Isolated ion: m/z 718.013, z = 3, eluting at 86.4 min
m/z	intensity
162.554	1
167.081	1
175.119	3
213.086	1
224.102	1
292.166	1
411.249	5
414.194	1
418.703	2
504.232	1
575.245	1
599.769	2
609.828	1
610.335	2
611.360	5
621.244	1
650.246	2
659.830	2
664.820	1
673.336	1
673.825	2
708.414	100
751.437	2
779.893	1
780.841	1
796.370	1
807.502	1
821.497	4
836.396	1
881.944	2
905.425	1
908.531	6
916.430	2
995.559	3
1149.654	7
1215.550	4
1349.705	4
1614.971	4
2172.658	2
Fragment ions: 175.119 y1 +R, 411.249 y3 +HV, 611.360 y5 +SL, 708.414 y6 +P, 821.497 y7 +L, 908.531 y8 +S, 995.559 y9 +S, 1149.654 y11 +PG, 292.166 b2 +YK, 836.396 b7, 418.703 b7++, 609.828 y12-H3PO4++, 1349.705 y13-H3PO4, 881.944 y17-H3PO4++, 575.245 b5-NH3, 905.425 b8-H3PO4, 673.825 b13-H3PO4++
What it could be:
  YKDANIMS[Phospho]PGSSLPSLHVR: very high, 99%
Modifications: phosphorylation on S8
Molecular formula: C90H147N26O31PS
Bonds covered: 10 of 18
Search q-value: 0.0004
Precursor neutral mass: 2151.017 Da
Order not fixed by the main ion series: Y1-K2, D3-M7, P9-G10, S15-L16, H17-V18

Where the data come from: Material from Carassius carassius was analysed. Sample details: material: brain; extract: phosphopeptides (TiO2 enrichment). Cleaved with trypsin. Spectra were acquired on Q Exactive.